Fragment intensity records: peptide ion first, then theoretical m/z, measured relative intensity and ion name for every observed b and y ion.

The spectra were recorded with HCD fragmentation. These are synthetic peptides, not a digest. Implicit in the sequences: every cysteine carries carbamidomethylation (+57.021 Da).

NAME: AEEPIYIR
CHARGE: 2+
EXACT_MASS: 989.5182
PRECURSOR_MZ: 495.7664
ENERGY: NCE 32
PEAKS
175.119: 10 <y1+>, 201.087: 47 <b2+>, 288.203: 10 <y2+>, 330.130: 4 <b3+>, 331.205: 21 <y5++>
451.266: 31 <y3+>, 564.350: 16 <y4+>, 661.403: 100 <y5+>, 790.446: 30 <y6+>, 919.488: 2 <y7+>

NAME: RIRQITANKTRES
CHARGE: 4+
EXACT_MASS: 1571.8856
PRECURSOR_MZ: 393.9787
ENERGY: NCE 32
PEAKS
106.050: 5 <y1+>, 213.650: 5 <b3++>, 246.624: 2 <y4++>, 270.192: 4 <b2+>, 277.680: 12 <b4++>
310.672: 6 <y5++>, 334.222: 17 <b5++>, 384.746: 41 <b6++>, 391.194: 24 <y3+>, 420.264: 43 <b7++>
426.294: 4 <b3+>, 446.941: 4 <b11+++>, 453.736: 3 <y8++>, 477.286: 45 <b8++>, 489.955: 3 <b12+++>
492.241: 100 <y4+>, 541.333: 9 <b9++>, 620.336: 17 <y5+>, 734.379: 4 <y6+>

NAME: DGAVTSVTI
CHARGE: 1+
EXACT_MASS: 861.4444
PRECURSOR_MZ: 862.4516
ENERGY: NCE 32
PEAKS
173.056: 13 <b2+>, 233.150: 30 <y2+>, 244.093: 100 <b3+>, 332.218: 4 <y3+>, 343.161: 57 <b4+>
444.209: 36 <b5+>, 531.241: 16 <b6+>, 630.309: 4 <b7+>, 731.357: 3 <b8+>

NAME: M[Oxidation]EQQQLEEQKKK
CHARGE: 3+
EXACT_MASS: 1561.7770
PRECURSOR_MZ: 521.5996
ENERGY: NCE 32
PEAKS
147.113: 38 <y1+>, 275.208: 33 <y2+>, 277.085: 25 <b2+>, 395.227: 28 <y6++>, 403.303: 19 <y3+>
405.144: 32 <b3+>, 451.769: 53 <y7++>, 515.798: 15 <y8++>, 531.361: 26 <y4+>, 533.202: 33 <b4+>
579.828: 38 <y9++>, 643.857: 61 <y10++>, 660.404: 68 <y5+>, 661.261: 42 <b5+>, 708.378: 54 <y11++>
789.446: 100 <y6+>, 902.531: 43 <y7+>, 1030.589: 15 <y8+>

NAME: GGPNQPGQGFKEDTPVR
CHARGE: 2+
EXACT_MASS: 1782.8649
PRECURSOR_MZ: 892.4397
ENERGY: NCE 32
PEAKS
175.119: 10 <y1+>, 212.103: 20 <b3+>, 326.146: 16 <b4+>, 371.240: 11 <y3+>, 454.204: 19 <b5+>
472.288: 44 <y4+>, 551.257: 2 <b6+>, 587.315: 8 <y5+>, 608.279: 2 <b7+>, 617.315: 3 <y11++>
665.841: 30 <y12++>, 716.357: 9 <y6+>, 729.870: 2 <y13++>, 736.337: 3 <b8+>, 835.418: 16 <y15++>
844.452: 8 <y7+>, 863.929: 2 <y16++>, 991.521: 5 <y8+>, 1048.542: 23 <y9+>, 1176.601: 4 <y10+>
1233.622: 11 <y11+>, 1312.592: 10 <b13+>, 1330.675: 100 <y12+>, 1413.639: 1 <b14+>, 1458.734: 3 <y13+>
1572.776: 3 <y14+>

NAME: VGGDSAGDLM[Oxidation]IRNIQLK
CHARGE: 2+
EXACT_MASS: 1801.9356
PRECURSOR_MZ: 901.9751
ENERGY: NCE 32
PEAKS
147.113: 45 <y1+>, 157.097: 9 <b2+>, 260.197: 91 <y2+>, 329.146: 27 <b4+>, 388.255: 36 <y3+>
416.178: 18 <b5+>, 487.215: 18 <b6+>, 501.340: 9 <y4+>, 572.847: 18 <y9++>, 615.382: 18 <y5+>
651.809: 18 <b13++>, 658.871: 9 <y11++>, 659.263: 45 <b8+>, 708.351: 18 <b14++>, 737.906: 100 <y13++>
771.484: 36 <y6+>, 772.380: 45 <b15++>, 823.930: 18 <y15++>, 828.922: 27 <b16++>, 852.441: 55 <y16++>
1031.603: 18 <y8+>, 1144.687: 36 <y9+>, 1259.714: 9 <y10+>, 1316.735: 45 <y11+>, 1387.773: 18 <y12+>
1415.695: 18 <b14+>, 1543.753: 18 <b15+>

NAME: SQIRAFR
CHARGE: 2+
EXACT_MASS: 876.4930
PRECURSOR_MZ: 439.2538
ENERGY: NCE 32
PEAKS
175.119: 72 <y1+>, 216.098: 100 <b2+>, 275.166: 5 <y4++>, 322.187: 13 <y2+>, 329.182: 5 <b3+>
331.708: 14 <y5++>, 393.224: 46 <y3+>, 395.738: 7 <y6++>, 485.283: 14 <b4+>, 556.320: 17 <b5+>
662.410: 7 <y5+>, 703.389: 33 <b6+>

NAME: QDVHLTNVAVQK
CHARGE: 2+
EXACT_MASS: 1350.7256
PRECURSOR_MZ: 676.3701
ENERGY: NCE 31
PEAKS
147.113: 100 <y1+>, 244.093: 42 <b2+>, 275.171: 83 <y2+>, 343.161: 25 <b3+>, 374.240: 42 <y3+>
454.235: 25 <b8++>, 480.220: 33 <b4+>, 489.754: 17 <b9++>, 505.293: 75 <y9++>, 544.345: 8 <y5+>
554.827: 50 <y10++>, 593.304: 33 <b5+>, 612.341: 75 <y11++>, 694.352: 17 <b6+>, 759.436: 92 <y7+>
808.395: 17 <b7+>, 872.520: 75 <y8+>, 907.463: 25 <b8+>, 978.500: 58 <b9+>, 1009.579: 50 <y9+>
1077.569: 42 <b10+>

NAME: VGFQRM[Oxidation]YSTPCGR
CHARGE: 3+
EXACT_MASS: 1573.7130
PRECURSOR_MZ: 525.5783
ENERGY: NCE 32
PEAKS
157.097: 10 <b2+>, 175.119: 3 <y1+>, 232.140: 3 <y2+>, 245.116: 25 <y4++>, 295.639: 2 <y5++>
368.184: 2 <b6++>, 392.171: 9 <y3+>, 449.716: 2 <b7++>, 489.224: 82 <y4+>, 572.255: 8 <y9++>
588.325: 2 <b5+>, 590.271: 24 <y5+>, 636.285: 21 <y10++>, 677.304: 17 <y6+>, 709.819: 25 <y11++>
735.361: 5 <b6+>, 738.330: 100 <y12++>, 840.367: 6 <y7+>, 898.424: 4 <b7+>, 985.456: 2 <b8+>
1086.504: 2 <b9+>

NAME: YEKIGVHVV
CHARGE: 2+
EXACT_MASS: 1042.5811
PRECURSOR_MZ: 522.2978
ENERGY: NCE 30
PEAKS
118.086: 14 <y1+>, 217.155: 31 <y2+>, 293.113: 52 <b2+>, 354.214: 28 <y3+>, 376.245: 38 <y7++>
414.224: 100 <b7++>, 421.208: 7 <b3+>, 440.766: 12 <y8++>, 453.282: 5 <y4+>, 463.758: 48 <b8++>
510.303: 28 <y5+>, 534.292: 18 <b4+>, 623.388: 33 <y6+>, 690.382: 10 <b6+>, 751.482: 61 <y7+>
827.441: 36 <b7+>, 880.525: 12 <y8+>

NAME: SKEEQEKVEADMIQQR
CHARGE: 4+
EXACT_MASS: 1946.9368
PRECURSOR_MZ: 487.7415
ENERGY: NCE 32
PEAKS
173.092: 2 <b3++>, 175.119: 14 <y1+>, 216.134: 8 <b2+>, 272.664: 4 <y4++>, 303.178: 18 <y2+>
345.177: 4 <b3+>, 431.236: 100 <y3+>, 474.219: 3 <b4+>, 479.746: 3 <b8++>, 544.320: 23 <y4+>
579.786: 7 <b10++>, 602.278: 3 <b5+>, 637.299: 53 <b11++>, 675.361: 3 <y5+>, 702.819: 11 <b12++>
731.321: 6 <b6+>, 859.416: 4 <b7+>, 958.484: 3 <b8+>, 1087.527: 1 <b9+>, 1273.591: 3 <b11+>

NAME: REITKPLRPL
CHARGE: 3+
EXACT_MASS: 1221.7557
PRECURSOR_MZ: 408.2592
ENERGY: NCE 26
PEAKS
229.155: 3 <y2+>, 286.151: 6 <b2+>, 298.200: 100 <y5++>, 314.692: 2 <b5++>, 362.247: 4 <y6++>
363.219: 6 <b6++>, 385.256: 6 <y3+>, 399.235: 17 <b3+>, 497.811: 2 <b8++>, 498.340: 18 <y4+>
500.283: 50 <b4+>, 595.393: 93 <y5+>, 628.378: 32 <b5+>, 723.488: 2 <y6+>